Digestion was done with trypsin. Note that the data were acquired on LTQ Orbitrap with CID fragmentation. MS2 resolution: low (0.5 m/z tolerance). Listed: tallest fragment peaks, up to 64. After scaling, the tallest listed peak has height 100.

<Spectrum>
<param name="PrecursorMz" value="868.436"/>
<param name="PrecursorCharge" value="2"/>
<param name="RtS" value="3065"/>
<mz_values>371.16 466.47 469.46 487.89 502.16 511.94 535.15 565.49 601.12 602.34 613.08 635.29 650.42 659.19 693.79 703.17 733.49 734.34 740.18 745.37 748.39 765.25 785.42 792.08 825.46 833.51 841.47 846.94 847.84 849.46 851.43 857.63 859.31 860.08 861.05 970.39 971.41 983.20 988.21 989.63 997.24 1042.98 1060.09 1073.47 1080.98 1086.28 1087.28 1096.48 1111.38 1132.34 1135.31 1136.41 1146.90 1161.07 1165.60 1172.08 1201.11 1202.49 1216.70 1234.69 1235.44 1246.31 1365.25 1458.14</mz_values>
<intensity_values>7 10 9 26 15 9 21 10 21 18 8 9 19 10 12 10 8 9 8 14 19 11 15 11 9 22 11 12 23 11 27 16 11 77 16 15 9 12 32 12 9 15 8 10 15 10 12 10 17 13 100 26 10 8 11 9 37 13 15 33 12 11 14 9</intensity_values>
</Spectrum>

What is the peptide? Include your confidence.
IGAEMVFQPIDWAMK (secure)

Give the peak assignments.
371.16 b4; 502.16 b5; 535.15 y4; 601.12 b6; 970.39 y8-H2O; 971.41 y8-H2O 13C; 988.21 y8; 1086.28 b10; 1135.31 y9; 1136.41 y9 13C; 1201.11 b11; 1234.69 y10

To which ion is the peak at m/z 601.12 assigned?
m/z 601.12 represents b6, namely the first 6 residues (IGAEMV), charge 1+.